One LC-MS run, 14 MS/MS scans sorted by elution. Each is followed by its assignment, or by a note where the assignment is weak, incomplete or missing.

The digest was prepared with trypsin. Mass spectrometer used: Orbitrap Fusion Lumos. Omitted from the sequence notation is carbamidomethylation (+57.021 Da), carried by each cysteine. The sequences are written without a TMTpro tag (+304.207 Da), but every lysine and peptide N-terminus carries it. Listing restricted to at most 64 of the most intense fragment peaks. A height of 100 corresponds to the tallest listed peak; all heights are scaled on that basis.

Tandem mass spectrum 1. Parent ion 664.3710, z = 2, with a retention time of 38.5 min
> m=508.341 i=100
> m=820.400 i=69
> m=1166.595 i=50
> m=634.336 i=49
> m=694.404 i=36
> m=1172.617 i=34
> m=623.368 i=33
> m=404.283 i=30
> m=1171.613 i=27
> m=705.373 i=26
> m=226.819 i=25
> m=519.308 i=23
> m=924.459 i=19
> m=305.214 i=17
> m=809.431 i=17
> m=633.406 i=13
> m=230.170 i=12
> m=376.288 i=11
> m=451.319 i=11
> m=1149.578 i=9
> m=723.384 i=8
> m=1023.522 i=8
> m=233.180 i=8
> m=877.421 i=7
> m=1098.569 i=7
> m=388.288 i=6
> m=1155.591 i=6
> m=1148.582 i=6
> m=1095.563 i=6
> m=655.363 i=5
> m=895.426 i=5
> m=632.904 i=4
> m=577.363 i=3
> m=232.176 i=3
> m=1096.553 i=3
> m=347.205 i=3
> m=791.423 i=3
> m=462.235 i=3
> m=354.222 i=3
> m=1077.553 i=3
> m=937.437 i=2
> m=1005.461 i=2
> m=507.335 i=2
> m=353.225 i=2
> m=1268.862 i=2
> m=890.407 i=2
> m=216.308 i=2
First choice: VDDAN(deam)GK, probability 99%
Assigned peaks:
305.214,cleaved tag
376.288,a1+
404.283,b1+
451.319,y1+
508.341,y2+
519.308,b2+
623.368,y3+
634.336,b3+
655.363,prec-H2O++
694.404,y4+
705.373,b4+
791.423,y5-H2O+
809.431,y5+
820.400,b5+
877.421,b6+
924.459,y6+

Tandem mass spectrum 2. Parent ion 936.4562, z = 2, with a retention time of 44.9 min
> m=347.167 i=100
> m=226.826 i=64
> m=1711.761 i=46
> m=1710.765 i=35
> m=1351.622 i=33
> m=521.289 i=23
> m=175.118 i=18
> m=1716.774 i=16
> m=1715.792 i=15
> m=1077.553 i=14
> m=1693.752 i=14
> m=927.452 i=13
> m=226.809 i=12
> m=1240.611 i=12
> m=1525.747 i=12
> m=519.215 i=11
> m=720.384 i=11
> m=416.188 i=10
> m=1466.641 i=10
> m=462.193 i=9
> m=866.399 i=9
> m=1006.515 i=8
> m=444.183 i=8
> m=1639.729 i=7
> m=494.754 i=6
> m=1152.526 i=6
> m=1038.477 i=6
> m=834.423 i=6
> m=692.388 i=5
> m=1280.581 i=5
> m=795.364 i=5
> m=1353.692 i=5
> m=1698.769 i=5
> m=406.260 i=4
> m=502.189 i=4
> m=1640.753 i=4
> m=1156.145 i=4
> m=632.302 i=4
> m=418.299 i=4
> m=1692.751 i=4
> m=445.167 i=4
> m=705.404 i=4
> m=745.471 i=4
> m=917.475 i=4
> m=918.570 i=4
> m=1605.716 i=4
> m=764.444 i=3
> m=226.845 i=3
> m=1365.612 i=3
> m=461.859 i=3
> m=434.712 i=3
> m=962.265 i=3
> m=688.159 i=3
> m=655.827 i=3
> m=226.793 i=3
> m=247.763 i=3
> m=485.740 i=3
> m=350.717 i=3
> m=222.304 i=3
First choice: TDAQNTAAYIGN(deam)GDR, probability 99%
Assigned peaks:
175.118,y1+
347.167,y3+
406.260,b1+
444.183,y4-H2O+
445.167,y4-NH3+
462.193,y4+
502.189,y5-NH3+
519.215,y5+
521.289,b2+
632.302,y6+
692.388,a4+
720.384,b4+
795.364,y7+
834.423,b5+
866.399,y8+
917.475,b6-H2O+
927.452,prec-H2O++
1006.515,b7+
1038.477,y10+
1077.553,b8+
1152.526,y11+
1240.611,b9+
1280.581,y12+
1351.622,y13+
1353.692,b10+
1466.641,y14+
1525.747,b12+

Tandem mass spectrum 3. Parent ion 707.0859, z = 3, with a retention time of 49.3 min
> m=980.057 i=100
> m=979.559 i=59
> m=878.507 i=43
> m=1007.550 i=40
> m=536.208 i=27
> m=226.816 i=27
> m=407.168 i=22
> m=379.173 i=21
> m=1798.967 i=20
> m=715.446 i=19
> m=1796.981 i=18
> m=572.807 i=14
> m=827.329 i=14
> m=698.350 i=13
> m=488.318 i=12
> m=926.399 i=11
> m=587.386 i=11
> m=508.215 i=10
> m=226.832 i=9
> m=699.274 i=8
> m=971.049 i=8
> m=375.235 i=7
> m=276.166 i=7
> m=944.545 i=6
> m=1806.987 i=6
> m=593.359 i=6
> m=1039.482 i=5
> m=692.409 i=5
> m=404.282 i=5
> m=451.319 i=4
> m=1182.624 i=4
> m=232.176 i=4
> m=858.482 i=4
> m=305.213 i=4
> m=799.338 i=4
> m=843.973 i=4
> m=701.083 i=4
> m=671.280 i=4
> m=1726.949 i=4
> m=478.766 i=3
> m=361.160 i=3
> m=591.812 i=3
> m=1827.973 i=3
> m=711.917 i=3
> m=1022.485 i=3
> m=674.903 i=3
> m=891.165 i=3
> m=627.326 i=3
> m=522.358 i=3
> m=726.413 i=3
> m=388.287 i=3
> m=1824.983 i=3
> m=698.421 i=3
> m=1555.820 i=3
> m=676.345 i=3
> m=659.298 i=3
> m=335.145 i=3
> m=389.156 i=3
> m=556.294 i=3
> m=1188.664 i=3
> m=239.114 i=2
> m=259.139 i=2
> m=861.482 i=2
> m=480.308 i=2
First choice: VTKPEAGHFAK and a sodium ion in place of a proton (+21.982 Da), position not fixed by the fragments, probability 40%
Assigned peaks:
305.213,cleaved tag
404.282,b1+
451.319,y1+
522.358,y2+
591.812,y8++
593.359,b5++
701.083,prec-H2O+++
858.482,y10++
1182.624,y8+

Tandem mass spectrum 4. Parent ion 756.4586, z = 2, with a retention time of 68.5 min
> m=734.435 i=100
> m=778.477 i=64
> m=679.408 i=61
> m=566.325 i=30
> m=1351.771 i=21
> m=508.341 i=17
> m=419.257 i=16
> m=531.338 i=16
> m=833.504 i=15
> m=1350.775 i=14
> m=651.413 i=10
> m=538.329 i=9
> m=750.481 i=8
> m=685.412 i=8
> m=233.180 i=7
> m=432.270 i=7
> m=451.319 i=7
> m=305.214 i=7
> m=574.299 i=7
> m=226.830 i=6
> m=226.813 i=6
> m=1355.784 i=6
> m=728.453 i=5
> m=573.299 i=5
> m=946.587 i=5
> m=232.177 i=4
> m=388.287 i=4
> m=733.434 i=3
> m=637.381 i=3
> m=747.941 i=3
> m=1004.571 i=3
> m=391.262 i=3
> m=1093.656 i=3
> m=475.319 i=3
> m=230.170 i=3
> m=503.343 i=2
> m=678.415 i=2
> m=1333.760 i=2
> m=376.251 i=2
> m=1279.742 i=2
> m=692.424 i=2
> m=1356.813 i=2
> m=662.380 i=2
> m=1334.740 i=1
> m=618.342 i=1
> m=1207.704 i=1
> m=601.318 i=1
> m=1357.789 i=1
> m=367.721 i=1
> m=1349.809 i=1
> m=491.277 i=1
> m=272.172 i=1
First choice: NFLVPQ(deam)GK, probability 99%
Assigned peaks:
305.214,cleaved tag
367.721,y4++
391.262,a1+
419.257,b1+
451.319,y1+
508.341,y2+
538.329,a2+
566.325,b2+
637.381,y3+
651.413,a3+
662.380,b3-NH3+
679.408,b3+
734.435,y4+
747.941,prec-NH3++
750.481,a4+
778.477,b4+
833.504,y5+
946.587,y6+
1004.571,b6+
1093.656,y7+

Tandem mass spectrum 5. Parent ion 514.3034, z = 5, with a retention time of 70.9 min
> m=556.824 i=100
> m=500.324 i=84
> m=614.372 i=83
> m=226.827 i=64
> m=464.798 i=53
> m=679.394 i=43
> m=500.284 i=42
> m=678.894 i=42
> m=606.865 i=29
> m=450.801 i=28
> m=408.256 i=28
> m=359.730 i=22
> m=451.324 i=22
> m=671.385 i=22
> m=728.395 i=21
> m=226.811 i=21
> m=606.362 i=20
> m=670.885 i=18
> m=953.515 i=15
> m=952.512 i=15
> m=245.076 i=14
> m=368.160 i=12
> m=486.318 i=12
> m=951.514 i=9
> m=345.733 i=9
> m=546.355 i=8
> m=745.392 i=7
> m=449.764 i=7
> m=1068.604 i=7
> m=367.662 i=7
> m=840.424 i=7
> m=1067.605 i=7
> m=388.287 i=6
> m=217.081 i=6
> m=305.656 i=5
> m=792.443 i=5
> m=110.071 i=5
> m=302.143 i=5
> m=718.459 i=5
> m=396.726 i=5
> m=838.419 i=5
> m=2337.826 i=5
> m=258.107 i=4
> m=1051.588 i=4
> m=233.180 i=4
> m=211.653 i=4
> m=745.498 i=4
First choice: RGSLPIALDEVITD(-h2o)GHKR, probability 65%; or RGSLPIALDEVIT(-h2o)DGHKR, probability 20%
These differ only in where the modification sits.
Assigned peaks under the best match:
110.071,imm H
217.081,internal DE-CO
245.076,internal DE
359.730,b4++
408.256,b5++
449.764,y5++
464.798,b6++
500.284,y6++
556.824,y7++
606.362,y8++
606.865,y8++ isotope
614.372,b9++
670.885,y9++
671.385,y9++ isotope
678.894,b10++
679.394,b10++ isotope
718.459,b4+
728.395,y10++

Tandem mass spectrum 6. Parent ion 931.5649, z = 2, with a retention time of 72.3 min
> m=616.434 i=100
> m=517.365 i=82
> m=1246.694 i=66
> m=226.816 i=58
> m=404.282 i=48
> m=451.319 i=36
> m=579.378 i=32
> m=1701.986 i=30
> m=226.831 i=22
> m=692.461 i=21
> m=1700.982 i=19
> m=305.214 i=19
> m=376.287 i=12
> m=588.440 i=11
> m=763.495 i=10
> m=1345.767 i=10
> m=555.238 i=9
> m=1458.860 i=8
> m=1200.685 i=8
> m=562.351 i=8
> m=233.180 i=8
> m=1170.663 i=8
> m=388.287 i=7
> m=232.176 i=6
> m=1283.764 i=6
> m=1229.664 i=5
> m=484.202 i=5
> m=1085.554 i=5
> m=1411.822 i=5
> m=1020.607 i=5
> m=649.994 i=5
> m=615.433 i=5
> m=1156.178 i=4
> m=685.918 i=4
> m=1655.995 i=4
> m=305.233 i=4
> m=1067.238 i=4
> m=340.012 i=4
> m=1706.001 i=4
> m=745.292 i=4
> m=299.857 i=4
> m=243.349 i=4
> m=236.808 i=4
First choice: VLVPT(fo)QEAIQK, probability 85%
Assigned peaks:
305.214,cleaved tag
376.287,a1+
404.282,b1+
451.319,y1+
484.202,internal PT(fo)QE
517.365,b2+
555.238,internal PT(fo)QEA
562.351,y2-NH3+
579.378,y2+
588.440,a3+
616.434,b3+
692.461,y3+
763.495,y4+
1020.607,y6+
1170.663,b8+
1229.664,y8-NH3+
1246.694,y8+
1283.764,b9+
1345.767,y9+
1411.822,b10+
1458.860,y10+

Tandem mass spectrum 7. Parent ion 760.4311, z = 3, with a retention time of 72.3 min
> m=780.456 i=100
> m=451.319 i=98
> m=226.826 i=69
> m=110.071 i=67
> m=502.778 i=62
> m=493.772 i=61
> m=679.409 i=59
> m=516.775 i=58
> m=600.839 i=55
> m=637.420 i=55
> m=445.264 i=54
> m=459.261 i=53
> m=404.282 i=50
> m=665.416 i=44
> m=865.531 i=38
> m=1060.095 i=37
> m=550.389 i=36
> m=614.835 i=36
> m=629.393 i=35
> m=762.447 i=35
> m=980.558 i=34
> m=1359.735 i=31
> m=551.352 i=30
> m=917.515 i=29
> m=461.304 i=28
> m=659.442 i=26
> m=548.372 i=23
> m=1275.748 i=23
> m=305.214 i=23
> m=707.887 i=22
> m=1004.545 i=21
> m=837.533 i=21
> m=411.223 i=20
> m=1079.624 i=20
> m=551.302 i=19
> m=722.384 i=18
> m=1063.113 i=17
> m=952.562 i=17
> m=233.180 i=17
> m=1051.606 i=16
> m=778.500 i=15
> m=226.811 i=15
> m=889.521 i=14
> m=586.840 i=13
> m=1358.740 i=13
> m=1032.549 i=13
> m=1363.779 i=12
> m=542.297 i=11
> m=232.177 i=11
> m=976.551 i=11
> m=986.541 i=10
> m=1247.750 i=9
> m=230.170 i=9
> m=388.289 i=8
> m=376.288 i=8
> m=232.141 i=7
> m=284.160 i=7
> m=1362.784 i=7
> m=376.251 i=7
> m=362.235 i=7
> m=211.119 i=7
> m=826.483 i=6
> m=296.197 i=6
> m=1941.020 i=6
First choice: VFQTHSPVVDSIS(fo)VK, probability 85%
Assigned peaks:
110.071,imm H
284.160,internal SPV
296.197,internal PVV
305.214,cleaved tag
376.288,a1+
404.282,b1+
411.223,internal PVVD
451.319,y1+
459.261,b5++
493.772,b6-H2O++
502.778,b6++
542.297,b7-H2O++
550.389,y2+
551.302,b7++
551.352,b2+
600.839,b8++
665.416,y3+
679.409,b3+
707.887,b10++
762.447,b4-H2O+
778.500,y4+
780.456,b4+
865.531,y5+
889.521,a5+
917.515,b5+
976.551,a6+
980.558,y6+
986.541,b6-H2O+
1004.545,b6+
1079.624,y7+
1275.748,y9+
1362.784,y10+
1363.779,y10+ isotope

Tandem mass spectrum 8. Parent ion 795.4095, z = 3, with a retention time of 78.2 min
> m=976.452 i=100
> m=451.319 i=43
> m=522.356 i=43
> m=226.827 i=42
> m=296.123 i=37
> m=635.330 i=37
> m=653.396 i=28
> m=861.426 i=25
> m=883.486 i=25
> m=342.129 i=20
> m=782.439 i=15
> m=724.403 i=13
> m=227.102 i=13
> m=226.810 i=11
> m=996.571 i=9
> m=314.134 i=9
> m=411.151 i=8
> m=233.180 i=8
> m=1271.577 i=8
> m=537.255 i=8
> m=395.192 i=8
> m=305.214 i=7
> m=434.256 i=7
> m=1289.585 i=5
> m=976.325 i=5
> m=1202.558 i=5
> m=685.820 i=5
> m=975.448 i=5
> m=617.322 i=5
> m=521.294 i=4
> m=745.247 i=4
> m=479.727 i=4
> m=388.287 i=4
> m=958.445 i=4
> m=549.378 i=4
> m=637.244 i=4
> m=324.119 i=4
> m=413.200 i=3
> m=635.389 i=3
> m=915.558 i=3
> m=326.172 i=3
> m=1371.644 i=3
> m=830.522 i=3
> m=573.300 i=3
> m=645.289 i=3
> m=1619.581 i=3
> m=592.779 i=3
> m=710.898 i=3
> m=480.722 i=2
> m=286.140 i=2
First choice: Q(deam)SNPEDPESVLTEMAK, probability 98%
Assigned peaks:
227.102,internal PE
296.123,internal PES-H2O
305.214,cleaved tag
314.134,internal PES
324.119,internal PED-H2O
342.129,internal PED
413.200,internal PESV
434.256,b1+
451.319,y1+
522.356,y2+
617.322,b3-H2O+
635.330,b3+
635.389,y3-H2O+
653.396,y3+
782.439,y4+
861.426,b5+
883.486,y5+
958.445,b6-H2O+
976.452,b6+
996.571,y6+
1202.558,b8+
1271.577,b9-H2O+
1289.585,b9+

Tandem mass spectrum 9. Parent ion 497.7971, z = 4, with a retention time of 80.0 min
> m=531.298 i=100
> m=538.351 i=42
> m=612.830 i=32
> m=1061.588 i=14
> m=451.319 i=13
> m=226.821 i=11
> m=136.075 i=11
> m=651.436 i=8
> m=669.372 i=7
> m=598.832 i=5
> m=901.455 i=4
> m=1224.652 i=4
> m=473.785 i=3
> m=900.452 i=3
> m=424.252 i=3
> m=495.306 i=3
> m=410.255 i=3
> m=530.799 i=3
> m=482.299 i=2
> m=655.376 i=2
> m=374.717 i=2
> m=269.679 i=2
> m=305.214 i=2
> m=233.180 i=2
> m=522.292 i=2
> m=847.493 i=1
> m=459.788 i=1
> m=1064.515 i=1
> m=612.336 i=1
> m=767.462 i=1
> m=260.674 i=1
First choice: RAQ(deam)SVVDYLISK, probability 95%
Assigned peaks:
136.075,imm Y
260.674,y2-H2O++
269.679,y2++
305.214,cleaved tag
374.717,b4++
424.252,b5++
451.319,y1+
473.785,b6++
522.292,b7-H2O++
531.298,b7++
538.351,y2+
612.830,b8++
651.436,y3+
669.372,b9++
847.493,b5+
1061.588,b7+
1224.652,b8+

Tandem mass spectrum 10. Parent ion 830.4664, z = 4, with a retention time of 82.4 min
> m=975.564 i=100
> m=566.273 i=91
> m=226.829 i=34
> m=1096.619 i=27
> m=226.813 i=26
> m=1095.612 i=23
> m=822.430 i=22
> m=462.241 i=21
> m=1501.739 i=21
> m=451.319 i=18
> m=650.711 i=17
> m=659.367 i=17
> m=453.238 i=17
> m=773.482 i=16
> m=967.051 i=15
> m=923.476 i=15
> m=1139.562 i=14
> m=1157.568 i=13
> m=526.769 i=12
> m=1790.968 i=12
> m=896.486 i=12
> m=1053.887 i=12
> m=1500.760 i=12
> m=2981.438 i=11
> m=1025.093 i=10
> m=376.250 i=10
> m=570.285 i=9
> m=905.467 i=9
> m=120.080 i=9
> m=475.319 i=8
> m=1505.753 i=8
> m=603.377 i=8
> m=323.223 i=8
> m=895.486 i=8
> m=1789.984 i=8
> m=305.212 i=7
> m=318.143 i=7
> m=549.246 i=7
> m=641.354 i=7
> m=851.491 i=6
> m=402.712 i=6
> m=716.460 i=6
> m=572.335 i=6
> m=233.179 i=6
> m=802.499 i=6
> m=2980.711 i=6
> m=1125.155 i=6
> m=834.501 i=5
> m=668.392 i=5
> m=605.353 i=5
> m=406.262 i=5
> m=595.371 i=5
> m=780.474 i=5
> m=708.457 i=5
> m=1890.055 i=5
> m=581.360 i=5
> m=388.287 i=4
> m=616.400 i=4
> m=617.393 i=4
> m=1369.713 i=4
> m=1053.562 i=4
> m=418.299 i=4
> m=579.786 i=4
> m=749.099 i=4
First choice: D(-h2o)GISYTFSIVPNALGKDDEVRK, probability 35%
Assigned peaks:
120.080,imm F
305.212,cleaved tag
451.319,y1+
572.335,b3+
605.353,internal GKD
641.354,b4-H2O+
650.711,y12+++
659.367,b4+
822.430,b5+
834.501,y9++
895.486,a6+
905.467,b6-H2O+
923.476,b6+
967.051,y12-NH3++
975.564,y12++
1025.093,y13++
1125.155,y15++
1139.562,b8-H2O+
1157.568,b8+

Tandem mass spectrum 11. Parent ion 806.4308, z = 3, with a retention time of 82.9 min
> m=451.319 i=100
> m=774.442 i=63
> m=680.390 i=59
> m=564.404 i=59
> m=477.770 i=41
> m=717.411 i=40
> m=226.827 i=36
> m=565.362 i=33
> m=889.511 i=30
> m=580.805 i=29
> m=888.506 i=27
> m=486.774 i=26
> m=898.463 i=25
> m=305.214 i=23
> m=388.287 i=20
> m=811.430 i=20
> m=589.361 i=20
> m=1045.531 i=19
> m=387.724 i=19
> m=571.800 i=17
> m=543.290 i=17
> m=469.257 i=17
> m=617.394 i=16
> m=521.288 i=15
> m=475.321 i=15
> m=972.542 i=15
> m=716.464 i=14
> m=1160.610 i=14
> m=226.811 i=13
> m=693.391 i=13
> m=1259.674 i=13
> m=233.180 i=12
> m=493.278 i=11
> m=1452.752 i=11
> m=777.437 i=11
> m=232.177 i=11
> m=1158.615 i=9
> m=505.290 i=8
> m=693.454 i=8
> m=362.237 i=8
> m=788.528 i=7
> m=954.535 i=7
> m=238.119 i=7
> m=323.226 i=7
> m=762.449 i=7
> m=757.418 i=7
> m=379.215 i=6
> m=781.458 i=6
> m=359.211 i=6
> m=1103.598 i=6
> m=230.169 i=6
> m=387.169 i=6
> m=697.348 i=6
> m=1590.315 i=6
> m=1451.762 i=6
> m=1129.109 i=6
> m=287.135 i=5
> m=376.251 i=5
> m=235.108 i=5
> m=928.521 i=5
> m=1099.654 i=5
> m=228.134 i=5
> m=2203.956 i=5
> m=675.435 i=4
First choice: GINQGPTMGVIFSMN(deam)NK, probability 95%
Assigned peaks:
228.134,internal IN
235.108,internal FS
305.214,cleaved tag
362.237,b1+
387.169,internal GPTM
451.319,y1+
475.321,b2+
565.362,y2+
589.361,b3+
680.390,y3+
757.418,b5-NH3+
774.442,b5+
811.430,y4+
898.463,y5+
954.535,b7-H2O+
972.542,b7+
1045.531,y6+
1158.615,y7+
1160.610,b9+
1259.674,b10+

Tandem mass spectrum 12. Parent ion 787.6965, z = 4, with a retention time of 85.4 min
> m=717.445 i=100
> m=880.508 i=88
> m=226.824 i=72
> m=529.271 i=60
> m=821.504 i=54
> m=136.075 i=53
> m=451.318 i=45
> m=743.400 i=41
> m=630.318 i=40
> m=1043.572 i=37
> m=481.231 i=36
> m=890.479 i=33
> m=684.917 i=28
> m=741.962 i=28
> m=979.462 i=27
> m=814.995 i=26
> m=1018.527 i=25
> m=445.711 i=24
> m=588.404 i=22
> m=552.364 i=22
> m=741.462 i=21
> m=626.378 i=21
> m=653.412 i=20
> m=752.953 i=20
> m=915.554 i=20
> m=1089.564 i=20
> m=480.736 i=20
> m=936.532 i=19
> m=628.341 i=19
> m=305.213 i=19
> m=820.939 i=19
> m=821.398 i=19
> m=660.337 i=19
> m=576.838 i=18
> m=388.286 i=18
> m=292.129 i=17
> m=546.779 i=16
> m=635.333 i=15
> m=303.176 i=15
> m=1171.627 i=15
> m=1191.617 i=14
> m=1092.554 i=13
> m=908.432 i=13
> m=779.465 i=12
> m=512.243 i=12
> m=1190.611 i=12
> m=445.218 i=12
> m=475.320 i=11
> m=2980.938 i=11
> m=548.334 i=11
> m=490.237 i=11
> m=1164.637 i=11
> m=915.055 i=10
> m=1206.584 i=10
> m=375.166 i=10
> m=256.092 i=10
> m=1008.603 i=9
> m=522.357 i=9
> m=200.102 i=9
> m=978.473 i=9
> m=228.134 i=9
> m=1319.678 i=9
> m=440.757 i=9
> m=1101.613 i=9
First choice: N(deam)SQGESALNLSLFLKDPATTK, probability 70%; or NSQ(deam)GESALNLSLFLKDPATTK, probability 25%
These differ only in where the modification sits.
Assigned peaks under the best match:
305.213,cleaved tag
451.318,y1+
552.364,y2+
635.333,b3+
653.412,y3+
684.917,y7++
741.462,y8++
741.962,y8++ isotope
814.995,y9++
821.398,b5+
821.504,y5+
908.432,b6+
915.055,y11++
915.554,y11++ isotope
936.532,y6+
979.462,b7+
1092.554,b8+
1206.584,b9+
1319.678,b10+

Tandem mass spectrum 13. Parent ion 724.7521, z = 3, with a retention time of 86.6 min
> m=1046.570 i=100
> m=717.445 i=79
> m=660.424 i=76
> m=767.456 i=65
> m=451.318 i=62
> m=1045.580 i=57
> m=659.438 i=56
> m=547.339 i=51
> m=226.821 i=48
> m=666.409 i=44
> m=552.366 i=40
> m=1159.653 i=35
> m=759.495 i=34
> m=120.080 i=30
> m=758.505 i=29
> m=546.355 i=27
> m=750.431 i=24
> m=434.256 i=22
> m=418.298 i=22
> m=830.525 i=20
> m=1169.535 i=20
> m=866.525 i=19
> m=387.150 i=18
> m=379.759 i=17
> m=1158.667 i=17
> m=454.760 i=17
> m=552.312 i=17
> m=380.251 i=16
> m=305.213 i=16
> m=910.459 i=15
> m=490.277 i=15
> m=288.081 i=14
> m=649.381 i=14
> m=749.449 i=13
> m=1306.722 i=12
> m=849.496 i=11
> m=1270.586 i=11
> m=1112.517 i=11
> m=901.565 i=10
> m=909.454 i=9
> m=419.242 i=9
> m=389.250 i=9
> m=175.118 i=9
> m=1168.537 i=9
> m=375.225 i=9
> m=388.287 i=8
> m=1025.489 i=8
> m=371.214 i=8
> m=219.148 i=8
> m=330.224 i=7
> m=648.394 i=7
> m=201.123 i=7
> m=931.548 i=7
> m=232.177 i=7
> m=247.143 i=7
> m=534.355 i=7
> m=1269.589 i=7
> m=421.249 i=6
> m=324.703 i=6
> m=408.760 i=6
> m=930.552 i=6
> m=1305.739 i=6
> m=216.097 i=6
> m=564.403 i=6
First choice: IQ(deam)LVGDDLFVTNTK, probability 85%
Assigned peaks:
120.080,imm F
201.123,internal VT
216.097,internal TN
219.148,internal FV-CO
247.143,internal FV
288.081,internal GDD
305.213,cleaved tag
324.703,y3-H2O++
375.225,y4-H2O++
387.150,internal VGDD
418.298,b1+
451.318,y1+
534.355,y2-H2O+
547.339,b2+
552.366,y2+
648.394,y3-H2O+
649.381,y3-NH3+
660.424,b3+
666.409,y3+
749.449,y4-H2O+
750.431,y4-NH3+
759.495,b4+
767.456,y4+
849.496,y5-NH3+
866.525,y5+
931.548,b6+
1046.570,b7+
1159.653,b8+
1306.722,b9+

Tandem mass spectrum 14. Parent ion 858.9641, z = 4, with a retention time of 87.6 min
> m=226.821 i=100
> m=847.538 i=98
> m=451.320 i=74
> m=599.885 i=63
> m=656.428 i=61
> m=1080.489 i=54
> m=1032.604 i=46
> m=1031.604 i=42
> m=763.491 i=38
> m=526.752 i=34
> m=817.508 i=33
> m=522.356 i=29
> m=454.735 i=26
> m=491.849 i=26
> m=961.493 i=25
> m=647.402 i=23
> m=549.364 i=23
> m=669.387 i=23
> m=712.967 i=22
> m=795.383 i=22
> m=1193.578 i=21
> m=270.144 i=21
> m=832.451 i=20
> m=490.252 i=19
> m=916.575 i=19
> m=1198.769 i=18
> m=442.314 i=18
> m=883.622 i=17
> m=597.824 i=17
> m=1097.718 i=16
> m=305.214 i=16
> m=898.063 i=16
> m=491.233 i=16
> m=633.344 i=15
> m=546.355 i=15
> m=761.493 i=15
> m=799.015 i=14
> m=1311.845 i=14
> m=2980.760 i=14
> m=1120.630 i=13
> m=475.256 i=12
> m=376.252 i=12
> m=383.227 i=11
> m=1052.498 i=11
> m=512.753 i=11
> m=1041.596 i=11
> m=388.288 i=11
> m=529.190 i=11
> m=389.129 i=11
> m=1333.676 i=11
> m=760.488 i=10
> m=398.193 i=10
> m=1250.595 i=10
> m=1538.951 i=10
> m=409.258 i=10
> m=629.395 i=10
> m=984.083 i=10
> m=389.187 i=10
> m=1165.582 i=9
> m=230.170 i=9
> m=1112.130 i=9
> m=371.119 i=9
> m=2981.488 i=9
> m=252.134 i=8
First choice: VSGGSYEYFEGMGLPELISEVKK at M+1, probability 75%
Assigned peaks:
305.214,cleaved tag
442.314,y2++
451.320,y1+
491.849,y3++
599.885,y5++
656.428,y6++
712.967,y7++
817.508,y9-NH3++
883.622,y2+
1198.769,y5+
1311.845,y6+